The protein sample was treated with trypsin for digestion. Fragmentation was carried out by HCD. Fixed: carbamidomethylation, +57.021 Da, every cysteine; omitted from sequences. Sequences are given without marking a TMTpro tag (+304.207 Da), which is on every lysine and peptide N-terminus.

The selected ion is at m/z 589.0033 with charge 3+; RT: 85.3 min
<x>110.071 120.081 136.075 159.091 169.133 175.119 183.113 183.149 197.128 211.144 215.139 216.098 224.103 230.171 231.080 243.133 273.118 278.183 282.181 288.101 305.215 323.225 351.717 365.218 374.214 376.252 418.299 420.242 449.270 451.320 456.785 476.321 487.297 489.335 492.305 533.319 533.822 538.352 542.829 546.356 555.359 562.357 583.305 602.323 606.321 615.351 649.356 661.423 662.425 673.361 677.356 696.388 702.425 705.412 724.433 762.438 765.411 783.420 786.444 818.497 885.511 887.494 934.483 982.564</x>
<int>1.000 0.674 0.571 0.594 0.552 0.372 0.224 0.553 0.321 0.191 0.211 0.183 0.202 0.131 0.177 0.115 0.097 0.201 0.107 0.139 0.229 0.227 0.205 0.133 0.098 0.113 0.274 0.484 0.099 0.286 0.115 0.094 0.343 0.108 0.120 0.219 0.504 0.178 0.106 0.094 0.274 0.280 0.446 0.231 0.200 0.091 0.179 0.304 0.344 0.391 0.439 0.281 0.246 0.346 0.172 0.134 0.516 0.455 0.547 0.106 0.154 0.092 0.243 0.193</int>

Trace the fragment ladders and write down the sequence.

A neutral mass of 1763.988 Da follows from the precursor at m/z 589.0033 with charge 3+.

y ladder, starting at 19.018 for water plus a proton, read from the C-terminus:
y1 175.119: +156.101 = R
y3 374.214: +199.095 = a gap, perhaps A + Q
y4 487.297: +113.083 = L/I
y5 602.323: +115.026 = D
y6 673.361: +71.038 = A
y7 786.444: +113.083 = L/I
y8 885.511: +99.067 = V
y9 982.564: +97.053 = P
Intact peptide (MH+) less the final y ion: 782.43 = unidentified residues

b ions in order from the N-terminus, measured from a proton (1.007):
b1 420.242: +419.235 = D with the terminal +304.21
b2 583.305: +163.063 = Y
b3 696.388: +113.083 = L/I
b4 783.420: +87.032 = S

What the steps support is DYLSPVLADL<gap 199.095>R; they leave the rest open. L is written for L/I.

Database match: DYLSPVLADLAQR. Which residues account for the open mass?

199.095: AQ, 199.096 by calculation
The peptide's calculated mass is 1763.974 Da.

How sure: 90%
Fragment matches:
- 136.075: imm(Y)
- 175.119: y1
- 305.215: whole tag
- 374.214: y3
- 420.242: b1
- 487.297: y4
- 583.305: b2
- 602.323: y5
- 673.361: y6
- 696.388: b3
- 765.411: b4-H2O
- 783.420: b4
- 786.444: y7
- 885.511: y8
- 982.564: y9